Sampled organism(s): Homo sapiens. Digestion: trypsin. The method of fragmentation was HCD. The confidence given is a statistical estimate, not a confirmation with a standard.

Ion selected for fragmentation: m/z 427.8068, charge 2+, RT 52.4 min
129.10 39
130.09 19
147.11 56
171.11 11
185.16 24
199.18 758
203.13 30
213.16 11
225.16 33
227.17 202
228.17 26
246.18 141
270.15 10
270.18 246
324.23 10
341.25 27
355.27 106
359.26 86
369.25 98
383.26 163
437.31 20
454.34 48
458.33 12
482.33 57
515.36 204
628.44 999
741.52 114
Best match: LILGVIVK - high, 99%
Modifications: none
Calculated mass: 853.6001 Da
Intensity explained: 90%
Protein's organism: Homo sapiens
Neutral mass: 853.599 Da
Order taken from the database: none
Explained peaks: 628.44 is y6, 199.18 is a2, 270.18 is int LGV, 515.36 is y5, 227.17 is b2, 383.26 is int ILGV, 246.18 is y2, 741.52 is y7, 369.25 is int GVIV, 359.26 is y3, 147.11 is y1, 129.10 is y1-H2O, 341.25 is y3-H2O, 185.16 is int VI-CO, 130.09 is y1-NH3, 458.33 is y4, 171.11 is int LG, 213.16 is int VI